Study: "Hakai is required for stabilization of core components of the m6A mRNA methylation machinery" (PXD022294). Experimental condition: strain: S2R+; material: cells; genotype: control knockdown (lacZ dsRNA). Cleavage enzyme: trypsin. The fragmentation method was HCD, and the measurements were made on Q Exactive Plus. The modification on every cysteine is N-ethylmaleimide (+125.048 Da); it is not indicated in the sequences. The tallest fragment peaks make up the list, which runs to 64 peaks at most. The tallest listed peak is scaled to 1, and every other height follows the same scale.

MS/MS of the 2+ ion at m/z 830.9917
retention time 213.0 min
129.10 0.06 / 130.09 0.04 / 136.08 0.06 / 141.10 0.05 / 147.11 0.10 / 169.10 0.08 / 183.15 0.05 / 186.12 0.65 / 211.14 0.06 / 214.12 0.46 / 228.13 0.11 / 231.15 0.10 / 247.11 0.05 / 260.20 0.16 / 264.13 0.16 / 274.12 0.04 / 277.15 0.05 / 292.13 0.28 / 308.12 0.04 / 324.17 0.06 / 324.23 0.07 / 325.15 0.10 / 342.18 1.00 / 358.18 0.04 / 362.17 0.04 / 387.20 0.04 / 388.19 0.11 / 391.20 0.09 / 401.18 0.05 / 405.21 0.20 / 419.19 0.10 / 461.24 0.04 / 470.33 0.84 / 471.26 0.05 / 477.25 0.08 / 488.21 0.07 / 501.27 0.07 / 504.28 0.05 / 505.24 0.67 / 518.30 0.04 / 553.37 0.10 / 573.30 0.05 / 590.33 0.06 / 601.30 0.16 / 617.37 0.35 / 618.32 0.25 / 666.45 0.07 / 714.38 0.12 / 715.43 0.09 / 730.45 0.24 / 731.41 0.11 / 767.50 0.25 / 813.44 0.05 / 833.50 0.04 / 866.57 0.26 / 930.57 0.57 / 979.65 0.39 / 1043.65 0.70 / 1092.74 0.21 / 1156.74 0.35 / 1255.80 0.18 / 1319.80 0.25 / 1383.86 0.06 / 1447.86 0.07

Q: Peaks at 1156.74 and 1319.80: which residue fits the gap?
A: The step is 163.06; tyrosine (Y) has residue mass 163.06 and matches it.

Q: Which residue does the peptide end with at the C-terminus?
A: Lysine (K)

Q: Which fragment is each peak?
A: 129.10 = y1-H2O, 130.09 = y1-NH3, 136.08 = imm. Y, 147.11 = y1, 183.15 = int(PI-CO), 186.12 = a2, 211.14 = int(PI), 214.12 = b2, 228.13 = int(VQ), 260.20 = y2, 264.13 = int(QY-CO), 277.15 = int(YI), 292.13 = int(QY), 324.17 = b3-H2O, 324.23 = int(PIL), 325.15 = b3-NH3, 342.18 = b3, 358.18 = int(LM[Oxidation]P), 362.17 = int(TLM[Oxidation]), 391.20 = int(VQY), 405.21 = int(QYI), 461.24 = int(VTLM[Oxidation]), 470.33 = y4, 471.26 = int(LM[Oxidation]PI), 477.25 = a4, 488.21 = b4-NH3, 504.28 = int(VQYI), 505.24 = b4, 518.30 = int(QYIL), 553.37 = y5-CH4SO, 590.33 = a5, 601.30 = b5-NH3, 617.37 = y5, 618.32 = b5, 666.45 = y6-CH4SO, 714.38 = b6-NH3, 715.43 = y12-H2O++, 730.45 = y6, 731.41 = b6, 767.50 = y7-CH4SO, 813.44 = b7-NH3, 866.57 = y8-CH4SO, 930.57 = y8, 979.65 = y9-CH4SO, 1043.65 = y9, 1092.74 = y10-CH4SO, 1156.74 = y10, 1255.80 = y11-CH4SO, 1319.80 = y11, 1383.86 = y12-CH4SO, 1447.86 = y12

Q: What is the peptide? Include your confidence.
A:
#1 NVQYILVTLM[Oxidation]PILK (0.99)